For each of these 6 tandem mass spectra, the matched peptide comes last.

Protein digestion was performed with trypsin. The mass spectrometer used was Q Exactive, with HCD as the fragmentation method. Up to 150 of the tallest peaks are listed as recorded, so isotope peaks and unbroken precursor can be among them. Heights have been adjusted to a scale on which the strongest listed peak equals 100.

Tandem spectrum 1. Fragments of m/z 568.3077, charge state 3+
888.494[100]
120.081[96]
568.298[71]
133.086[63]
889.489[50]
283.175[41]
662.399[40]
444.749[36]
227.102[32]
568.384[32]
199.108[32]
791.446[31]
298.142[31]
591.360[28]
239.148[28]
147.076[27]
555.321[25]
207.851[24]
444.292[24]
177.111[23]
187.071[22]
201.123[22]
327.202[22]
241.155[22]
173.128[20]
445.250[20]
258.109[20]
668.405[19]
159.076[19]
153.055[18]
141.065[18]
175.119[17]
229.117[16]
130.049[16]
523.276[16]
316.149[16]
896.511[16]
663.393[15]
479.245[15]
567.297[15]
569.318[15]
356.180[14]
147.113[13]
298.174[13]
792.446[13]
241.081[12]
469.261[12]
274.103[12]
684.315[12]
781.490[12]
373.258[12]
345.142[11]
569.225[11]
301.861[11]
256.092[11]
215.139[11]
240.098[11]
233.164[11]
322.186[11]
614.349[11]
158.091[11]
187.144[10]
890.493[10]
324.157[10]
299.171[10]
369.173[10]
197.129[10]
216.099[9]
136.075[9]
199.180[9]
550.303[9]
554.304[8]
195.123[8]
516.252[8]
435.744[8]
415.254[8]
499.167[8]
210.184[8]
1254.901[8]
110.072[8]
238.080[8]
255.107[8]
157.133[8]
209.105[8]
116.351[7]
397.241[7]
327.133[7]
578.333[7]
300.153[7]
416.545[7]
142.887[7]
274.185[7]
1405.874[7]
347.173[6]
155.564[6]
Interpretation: GESLDSLIPEAFAVVR, probability 99%
Mods: none
Molecular formula: C76H123N19O25
Assigned peaks:
y8 888.494
immonium F 120.081
y6 662.399
y8++ 444.749
y7 791.446
int. PEA 298.142
y5 591.360
y4 444.292
b2 187.071
y8++ 13C 445.250
a2 159.076
y1 175.119
int. SLD 316.149
y7 13C 792.446
b3 274.103
b7-H2O 684.315
y3 373.258
b3-H2O 256.092
y1-NH3 158.091
b4-H2O 369.173
y8-H2O++ 435.744
y2 274.185

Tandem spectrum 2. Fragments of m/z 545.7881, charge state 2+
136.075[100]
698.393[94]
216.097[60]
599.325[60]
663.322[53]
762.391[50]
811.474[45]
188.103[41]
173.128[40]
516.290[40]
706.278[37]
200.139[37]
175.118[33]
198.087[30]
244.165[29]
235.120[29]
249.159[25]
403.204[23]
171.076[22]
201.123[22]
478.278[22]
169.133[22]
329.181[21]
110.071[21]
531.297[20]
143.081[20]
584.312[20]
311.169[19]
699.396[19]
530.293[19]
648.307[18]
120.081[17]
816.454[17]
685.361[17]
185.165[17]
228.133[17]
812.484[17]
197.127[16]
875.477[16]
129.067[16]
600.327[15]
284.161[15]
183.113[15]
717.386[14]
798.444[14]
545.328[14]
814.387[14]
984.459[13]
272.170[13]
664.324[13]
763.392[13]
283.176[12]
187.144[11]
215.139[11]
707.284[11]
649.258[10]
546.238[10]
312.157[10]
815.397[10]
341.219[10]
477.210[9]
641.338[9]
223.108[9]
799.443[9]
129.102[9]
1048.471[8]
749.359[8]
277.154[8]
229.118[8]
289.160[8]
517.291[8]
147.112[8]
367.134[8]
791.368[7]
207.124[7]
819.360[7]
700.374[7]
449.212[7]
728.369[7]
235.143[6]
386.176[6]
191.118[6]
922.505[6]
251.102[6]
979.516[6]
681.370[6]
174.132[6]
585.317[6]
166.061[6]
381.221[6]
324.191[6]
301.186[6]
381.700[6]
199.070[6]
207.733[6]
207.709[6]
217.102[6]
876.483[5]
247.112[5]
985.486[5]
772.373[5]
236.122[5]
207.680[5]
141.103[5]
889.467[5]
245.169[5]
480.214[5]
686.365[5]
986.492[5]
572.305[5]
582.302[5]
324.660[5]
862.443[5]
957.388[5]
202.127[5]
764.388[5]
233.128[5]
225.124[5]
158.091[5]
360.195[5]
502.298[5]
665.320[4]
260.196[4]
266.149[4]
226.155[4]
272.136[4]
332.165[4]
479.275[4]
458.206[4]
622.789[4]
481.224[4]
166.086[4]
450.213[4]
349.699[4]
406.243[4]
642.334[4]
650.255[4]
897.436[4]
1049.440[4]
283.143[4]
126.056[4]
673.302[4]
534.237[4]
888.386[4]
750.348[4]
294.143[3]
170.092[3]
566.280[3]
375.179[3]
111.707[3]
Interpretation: NTLVM(+15.99)INNR, probability 99%
Mods: oxidation on M5
Molecular formula: C44H79N15O15S
Assigned peaks:
y6-CH4SO 698.393
b2 216.097
y5-CH4SO 599.325
y5 663.322
y6 762.391
y7-CH4SO 811.474
a2 188.103
y4 516.290
y1 175.118
b2-H2O 198.087
y3 403.204
b3 329.181
b3-H2O 311.169
y6-CH4SO 13C 699.396
y7-CH4SO 13C 812.484
y7 875.477
y5-CH4SO 13C 600.327
y5 13C 664.324
y6 13C 763.392
b3-NH3 312.157
y2 289.160
y4 13C 517.291
y3-NH3 386.176
a3 301.186
y6++ 381.700
b2-NH3 199.070
b2 13C 217.102
y7 13C 876.483
y1-NH3 158.091
int. LVM(+15.99) 360.195
y2-NH3 272.136
y5++ 332.165
y6-CH4SO++ 349.699

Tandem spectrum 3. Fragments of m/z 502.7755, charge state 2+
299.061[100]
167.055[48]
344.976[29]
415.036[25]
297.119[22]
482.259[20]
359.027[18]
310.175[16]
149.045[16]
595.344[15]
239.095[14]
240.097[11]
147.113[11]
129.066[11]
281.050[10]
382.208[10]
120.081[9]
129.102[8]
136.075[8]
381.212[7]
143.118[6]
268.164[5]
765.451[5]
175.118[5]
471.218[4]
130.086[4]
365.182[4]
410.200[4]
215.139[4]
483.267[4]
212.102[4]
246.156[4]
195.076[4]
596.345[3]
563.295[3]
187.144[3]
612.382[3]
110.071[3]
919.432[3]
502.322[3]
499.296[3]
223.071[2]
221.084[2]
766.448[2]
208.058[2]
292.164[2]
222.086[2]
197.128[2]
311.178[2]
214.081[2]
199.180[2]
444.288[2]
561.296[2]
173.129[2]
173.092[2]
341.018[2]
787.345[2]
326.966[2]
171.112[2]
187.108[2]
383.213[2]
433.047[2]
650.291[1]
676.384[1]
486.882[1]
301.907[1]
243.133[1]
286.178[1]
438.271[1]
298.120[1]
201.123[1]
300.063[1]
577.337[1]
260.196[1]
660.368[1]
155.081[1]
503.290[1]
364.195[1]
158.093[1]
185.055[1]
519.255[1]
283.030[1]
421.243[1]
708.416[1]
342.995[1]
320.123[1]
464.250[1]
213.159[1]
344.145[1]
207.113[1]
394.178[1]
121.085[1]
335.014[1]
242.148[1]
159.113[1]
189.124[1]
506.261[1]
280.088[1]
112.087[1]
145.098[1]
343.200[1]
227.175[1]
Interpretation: (-17.03)-QQGLITAYK, probability 99%
Mods: cyclisation to pyroglutamate on the N-terminus
Molecular formula: C46H73N11O14
Assigned peaks:
b3 297.119
y4 482.259
y2 310.175
y5 595.344
y1 147.113
a4 382.208
y1-H2O 129.102
immonium Y 136.075
y3 381.212
y7 765.451
y1-NH3 130.086
b4 410.200
y4 13C 483.267
a2 212.102
y5 13C 596.345
b2-NH3 223.071
y7 13C 766.448
y2-H2O 292.164
y2 13C 311.178
a4 13C 383.213
b3 13C 298.120
y5-H2O 577.337
y4-H2O 464.250
b5-NH3 506.261

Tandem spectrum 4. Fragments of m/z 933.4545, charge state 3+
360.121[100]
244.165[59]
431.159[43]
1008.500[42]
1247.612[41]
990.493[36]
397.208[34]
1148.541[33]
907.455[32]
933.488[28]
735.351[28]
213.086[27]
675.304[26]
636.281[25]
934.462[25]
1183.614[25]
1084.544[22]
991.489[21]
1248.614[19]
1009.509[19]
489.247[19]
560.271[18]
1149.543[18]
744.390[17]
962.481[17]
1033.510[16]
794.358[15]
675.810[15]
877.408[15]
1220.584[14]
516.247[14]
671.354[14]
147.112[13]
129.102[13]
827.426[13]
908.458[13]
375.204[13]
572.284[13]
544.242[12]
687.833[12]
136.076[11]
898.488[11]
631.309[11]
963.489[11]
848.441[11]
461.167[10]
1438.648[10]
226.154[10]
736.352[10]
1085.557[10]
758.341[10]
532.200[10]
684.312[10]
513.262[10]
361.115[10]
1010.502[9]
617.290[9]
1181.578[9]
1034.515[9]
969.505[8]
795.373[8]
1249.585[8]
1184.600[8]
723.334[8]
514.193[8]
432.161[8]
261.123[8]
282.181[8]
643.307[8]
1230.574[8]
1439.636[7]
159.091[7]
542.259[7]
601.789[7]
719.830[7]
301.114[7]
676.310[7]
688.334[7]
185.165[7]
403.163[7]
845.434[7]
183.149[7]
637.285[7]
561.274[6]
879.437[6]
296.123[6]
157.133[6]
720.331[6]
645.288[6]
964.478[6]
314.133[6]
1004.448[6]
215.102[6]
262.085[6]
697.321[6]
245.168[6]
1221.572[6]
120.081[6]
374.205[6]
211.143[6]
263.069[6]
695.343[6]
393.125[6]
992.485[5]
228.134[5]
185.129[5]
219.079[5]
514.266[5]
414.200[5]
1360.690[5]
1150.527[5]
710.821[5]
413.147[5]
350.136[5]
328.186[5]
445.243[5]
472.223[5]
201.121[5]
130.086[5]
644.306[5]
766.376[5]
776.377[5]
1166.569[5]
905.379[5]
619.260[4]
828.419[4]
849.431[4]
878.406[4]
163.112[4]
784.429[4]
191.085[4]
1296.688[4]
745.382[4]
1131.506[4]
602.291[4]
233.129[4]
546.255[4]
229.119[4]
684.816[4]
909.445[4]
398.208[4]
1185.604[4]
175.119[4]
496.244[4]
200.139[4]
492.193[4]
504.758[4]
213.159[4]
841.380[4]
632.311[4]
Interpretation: YPLADYALTPDM(+15.99)AIVDANLVM(+15.99)NMPK, probability 98%
Mods: oxidation on M12 and oxidation on M21
Molecular formula: C124H196N28O39S3
Assigned peaks:
int. PDM(+15.99) 360.121
y2 244.165
int. PDM(+15.99)A 431.159
b9 1008.500
y11 1247.612
b9-H2O 990.493
int. PLAD 397.208
y10 1148.541
b8 907.455
y6 735.351
y5 636.281
y11-CH4SO 1183.614
y10-CH4SO 1084.544
b9-H2O 13C 991.489
y11 13C 1248.614
b9 13C 1009.509
y4 489.247
b5 560.271
y10 13C 1149.543
y8 962.481
y9 1033.510
b7 794.358
b11 1220.584
y6-CH4SO 671.354
y1 147.112
y1-H2O 129.102
b8 13C 908.458
y3 375.204
y5-CH4SO 572.284
int. PDM(+15.99)AI 544.242
immonium Y 136.076
int. PLADYA 631.309
y8 13C 963.489
y7 848.441
int. TPDM(+15.99) 461.167
b13 1438.648
y2-H2O 226.154
y6 13C 736.352
y10-CH4SO 13C 1085.557
y9 13C 1034.515
b6 723.334
int. PDM(+15.99)A 13C 432.161
b2 261.123
int. PLA 282.181
int. PDM(+15.99)AIV 643.307
y11-NH3 1230.574
b5-H2O 542.259
int. DAN 301.114
y5 13C 637.285
b5 13C 561.274
int. TPD-H2O 296.123
int. TPD 314.133
y2 13C 245.168
b3 374.205
a6 695.343
int. M(+15.99)NM 393.125
b9-H2O 13C2 992.485
int. DANL 414.200
y12 1360.690
int. ADY 350.136
int. IVD 328.186
b4 445.243
y4-NH3 472.223
y1-NH3 130.086
int. PDM(+15.99)AIV 13C 644.306
a7 766.376
y5-NH3 619.260
y12-CH4SO 1296.688
y10-NH3 1131.506
a2 233.129
int. PLAD 13C 398.208
int. VM(+15.99)NM 492.193
int. PLADYA 13C 632.311

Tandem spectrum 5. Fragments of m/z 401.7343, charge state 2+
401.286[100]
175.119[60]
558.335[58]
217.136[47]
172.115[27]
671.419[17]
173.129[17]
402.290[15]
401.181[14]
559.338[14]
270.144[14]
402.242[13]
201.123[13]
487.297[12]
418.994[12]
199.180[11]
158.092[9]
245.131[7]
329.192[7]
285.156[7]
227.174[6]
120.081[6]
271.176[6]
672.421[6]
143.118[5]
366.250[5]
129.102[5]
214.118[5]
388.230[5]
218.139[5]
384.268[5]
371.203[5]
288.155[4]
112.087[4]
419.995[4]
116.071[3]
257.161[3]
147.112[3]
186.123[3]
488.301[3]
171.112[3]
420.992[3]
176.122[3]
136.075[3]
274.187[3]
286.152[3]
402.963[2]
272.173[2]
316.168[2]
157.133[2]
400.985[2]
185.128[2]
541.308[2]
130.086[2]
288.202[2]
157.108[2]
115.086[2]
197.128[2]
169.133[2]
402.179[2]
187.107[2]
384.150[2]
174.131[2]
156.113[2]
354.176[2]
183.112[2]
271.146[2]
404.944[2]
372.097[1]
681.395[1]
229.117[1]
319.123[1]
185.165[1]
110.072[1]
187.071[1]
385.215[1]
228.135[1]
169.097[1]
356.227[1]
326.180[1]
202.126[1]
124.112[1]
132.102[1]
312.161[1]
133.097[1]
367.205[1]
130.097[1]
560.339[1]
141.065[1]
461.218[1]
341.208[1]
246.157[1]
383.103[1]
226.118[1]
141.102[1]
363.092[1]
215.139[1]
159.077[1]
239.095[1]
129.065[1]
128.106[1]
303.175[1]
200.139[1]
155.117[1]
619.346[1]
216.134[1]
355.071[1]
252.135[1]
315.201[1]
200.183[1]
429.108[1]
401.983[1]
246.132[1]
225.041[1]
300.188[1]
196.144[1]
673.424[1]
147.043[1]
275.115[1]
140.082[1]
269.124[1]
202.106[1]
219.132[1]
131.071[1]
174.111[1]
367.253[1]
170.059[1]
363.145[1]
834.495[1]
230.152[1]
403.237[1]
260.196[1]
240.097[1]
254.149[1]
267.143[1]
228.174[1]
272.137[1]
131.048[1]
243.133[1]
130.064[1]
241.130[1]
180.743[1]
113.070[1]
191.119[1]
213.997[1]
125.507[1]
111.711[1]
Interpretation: MLAVNVR, probability 99%
Mods: none
Molecular formula: C34H63N11O9S
Assigned peaks:
y1 175.119
y5 558.335
a2 217.136
y6 671.419
y5 13C 559.338
y4 487.297
y1-NH3 158.092
b2 245.131
int. AVN 285.156
y6 13C 672.421
int. AV-CO 143.118
int. VN 214.118
y3 388.230
a2 13C 218.139
y3-NH3 371.203
immonium R-NH3 112.087
y2-NH3 257.161
int. VN-CO 186.123
y4 13C 488.301
int. AV 171.112
y1 13C 176.122
y2 274.187
b3 316.168
int. LA-CO 157.133
int. LA 185.128
y5-NH3 541.308
y1-H2O 157.108
y5 13C2 560.339
b2 13C 246.132
y6 13C2 673.424

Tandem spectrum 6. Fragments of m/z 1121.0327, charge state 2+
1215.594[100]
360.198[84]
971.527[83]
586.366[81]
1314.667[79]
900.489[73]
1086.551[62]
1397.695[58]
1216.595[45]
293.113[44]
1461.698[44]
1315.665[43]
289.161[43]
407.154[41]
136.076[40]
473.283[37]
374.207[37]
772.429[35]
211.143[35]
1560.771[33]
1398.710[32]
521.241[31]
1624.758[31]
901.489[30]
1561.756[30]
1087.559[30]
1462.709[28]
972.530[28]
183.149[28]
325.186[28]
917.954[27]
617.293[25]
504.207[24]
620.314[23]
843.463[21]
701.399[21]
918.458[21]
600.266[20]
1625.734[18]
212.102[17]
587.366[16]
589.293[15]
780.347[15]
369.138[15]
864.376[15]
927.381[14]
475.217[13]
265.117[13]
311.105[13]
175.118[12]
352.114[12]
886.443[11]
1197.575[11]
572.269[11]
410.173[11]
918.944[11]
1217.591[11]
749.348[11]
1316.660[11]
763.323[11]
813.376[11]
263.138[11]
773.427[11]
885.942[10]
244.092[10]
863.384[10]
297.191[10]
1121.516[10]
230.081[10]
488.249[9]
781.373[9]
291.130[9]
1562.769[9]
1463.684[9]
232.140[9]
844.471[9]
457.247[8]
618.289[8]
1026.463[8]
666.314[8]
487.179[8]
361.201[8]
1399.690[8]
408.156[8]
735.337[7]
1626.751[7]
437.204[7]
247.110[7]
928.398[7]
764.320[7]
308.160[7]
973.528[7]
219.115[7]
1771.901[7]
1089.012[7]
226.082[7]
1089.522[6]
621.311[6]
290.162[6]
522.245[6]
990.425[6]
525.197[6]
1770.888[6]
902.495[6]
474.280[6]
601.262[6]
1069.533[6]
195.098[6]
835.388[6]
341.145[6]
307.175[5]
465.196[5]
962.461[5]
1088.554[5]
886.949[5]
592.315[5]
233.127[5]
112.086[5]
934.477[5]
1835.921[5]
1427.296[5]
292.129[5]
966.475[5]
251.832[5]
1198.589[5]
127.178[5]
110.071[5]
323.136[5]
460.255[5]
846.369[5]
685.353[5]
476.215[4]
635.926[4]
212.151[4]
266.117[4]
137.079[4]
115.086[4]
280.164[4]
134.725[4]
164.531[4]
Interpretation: YENPLYM(+15.99)VEDAGAADLIAGGR, probability 99%
Mods: oxidation on M7
Molecular formula: C97H149N25O34S
Assigned peaks:
y13 1215.594
y4 360.198
y11 971.527
y6 586.366
y14 1314.667
y10 900.489
y12 1086.551
y15-CH4SO 1397.695
y13 13C 1216.595
b2 293.113
y15 1461.698
y14 13C 1315.665
y3 289.161
b3 407.154
immonium Y 136.076
y5 473.283
int. PLY 374.207
y8 772.429
int. PL 211.143
y16-CH4SO 1560.771
y15-CH4SO 13C 1398.710
int. PLYM(+15.99) 521.241
y16 1624.758
y10 13C 901.489
y12 13C 1087.559
y15 13C 1462.709
y11 13C 972.530
int. PL-CO 183.149
int. NPL 325.186
y18++ 917.954
b5 617.293
b4 504.207
int. PLYM(+15.99)V 620.314
y9 843.463
y7 701.399
y18++ 13C 918.458
b5-NH3 600.266
int. NP 212.102
y6 13C 587.366
a5 589.293
b6 780.347
b7 927.381
a2 265.117
int. YM(+15.99) 311.105
y1 175.118
y13-H2O 1197.575
int. YM(+15.99)V 410.173
y13 13C2 1217.591
int. PLYM(+15.99)VE 749.348
y14 13C2 1316.660
b6-NH3 763.323
y8 13C 773.427
int. EN 244.092
int. NPLY 488.249
y2 232.140
y9 13C 844.471
b8 1026.463
b4-NH3 487.179
y4 13C 361.201
b3 13C 408.156
int. M(+15.99)V 247.110
b6-NH3 13C 764.320
y11 13C2 973.528
int. M(+15.99)V-CO 219.115
y18-CH4SO 13C 1771.901
int. EN-H2O 226.082
y3 13C 290.162
int. PLYM(+15.99) 13C 522.245
y18-CH4SO 1770.888
y10 13C2 902.495
y12-NH3 1069.533
int. ENP 341.145
b8-CH4SO 962.461
y12 13C2 1088.554
immonium R-NH3 112.086
int. ENP-H2O 323.136
a4 476.215
immonium Y 13C 137.079